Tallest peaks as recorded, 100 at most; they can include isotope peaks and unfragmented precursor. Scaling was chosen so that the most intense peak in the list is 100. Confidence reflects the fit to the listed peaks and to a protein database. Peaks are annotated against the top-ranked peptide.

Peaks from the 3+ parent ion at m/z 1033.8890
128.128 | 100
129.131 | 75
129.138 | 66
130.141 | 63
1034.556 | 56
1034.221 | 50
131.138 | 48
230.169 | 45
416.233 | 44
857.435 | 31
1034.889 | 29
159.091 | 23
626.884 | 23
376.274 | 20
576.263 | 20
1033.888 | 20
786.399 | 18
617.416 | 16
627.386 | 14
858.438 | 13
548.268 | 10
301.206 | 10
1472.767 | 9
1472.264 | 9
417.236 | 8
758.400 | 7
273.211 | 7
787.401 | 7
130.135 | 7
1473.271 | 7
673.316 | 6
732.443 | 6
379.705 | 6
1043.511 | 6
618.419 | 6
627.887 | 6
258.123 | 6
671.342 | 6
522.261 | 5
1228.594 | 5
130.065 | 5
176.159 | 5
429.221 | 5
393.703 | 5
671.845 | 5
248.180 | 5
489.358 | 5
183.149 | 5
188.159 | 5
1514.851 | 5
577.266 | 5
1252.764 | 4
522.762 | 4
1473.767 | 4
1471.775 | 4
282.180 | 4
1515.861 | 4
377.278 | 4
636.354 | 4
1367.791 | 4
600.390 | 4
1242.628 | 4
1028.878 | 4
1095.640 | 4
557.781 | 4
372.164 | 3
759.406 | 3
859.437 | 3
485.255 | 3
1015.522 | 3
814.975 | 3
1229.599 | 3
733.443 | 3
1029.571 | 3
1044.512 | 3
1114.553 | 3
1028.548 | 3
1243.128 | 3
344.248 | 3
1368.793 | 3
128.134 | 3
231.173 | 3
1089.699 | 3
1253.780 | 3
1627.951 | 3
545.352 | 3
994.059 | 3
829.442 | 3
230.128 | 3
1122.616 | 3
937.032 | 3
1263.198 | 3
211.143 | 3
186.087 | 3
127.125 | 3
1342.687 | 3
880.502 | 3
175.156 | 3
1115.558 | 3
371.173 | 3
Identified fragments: 128.128 reporter ion, 129.131 reporter ion, 129.138 reporter ion, 130.141 reporter ion, 1034.556 parent³⁺+2i, 1034.221 parent³⁺+i, 131.138 reporter ion, 230.169 intact tag, 416.233 b2, 857.435 b6, 1034.889 parent³⁺+3i, 159.091 imm(W), 626.884 y6²⁺, 376.274 y1, 576.263 b3, 1033.888 parent³⁺, 786.399 b5, 617.416 y3, 627.386 y6²⁺+i, 858.438 b6+i, 548.268 a3, 301.206 b1, 417.236 b2+i, 758.400 a5, 273.211 a1, 787.401 b5+i, 130.135 reporter ion, 673.316 b4, 732.443 y4, 1043.511 b7, 618.419 y3+i, 627.887 y6²⁺+2i, 258.123 internal AW, 1228.594 b9, 489.358 y2, 183.149 internal PI-CO, 1514.851 y8, 577.266 b3+i, 1252.764 y6, 282.180 internal PIA, 1515.861 y8+i, 377.278 y1+i, 636.354 internal DYK[+229.1629], 1367.791 y7, 600.390 y3-NH3, 372.164 internal WAN, 759.406 a5+i, 859.437 b6+2i, 1015.522 a7, 1229.599 b9+i, 733.443 y4+i, 1044.512 b7+i, 1114.553 b8, 1368.793 y7+i, 128.134 reporter ion, 231.173 intact tag+i, 1089.699 y5, 1627.951 y9, 545.352 y5²⁺, 829.442 a6, 230.128 internal AW-CO, 211.143 internal PI, 186.087 internal AN, 127.125 reporter ion, 1115.558 b8+i, 371.173 internal C[+57.0215]PI
Peptide call: [+229.1629]-ADC[+57.0215]PIAWANLMLFDYK[+229.1629]DQLK[+229.1629] (99%)
PTMs: a TMT 6/10/11-plex tag on the N-terminus, carbamidomethylation on C3, a TMT 6/10/11-plex tag on K16 and a TMT 6/10/11-plex tag on K20
Molecular formula: C134[13C]12H226N29[15N]3O37S2
Theoretical neutral mass: 3098.6542 Da
Mass error: -2.9 ppm
Stretches of unproven order: L10-M11

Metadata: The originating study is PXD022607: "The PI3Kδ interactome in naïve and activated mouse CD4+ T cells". The analysed material came from Mus musculus. Recorded for this sample: material: CD4+ T cell blasts; extract: streptavidin affinity purification; mixed: p110δ-AviTag vs control pull-down, unstimulated vs TCR-stimulated. The proteins were cleaved with trypsin. MS2 spectra: HCD, acquired on Q Exactive Plus.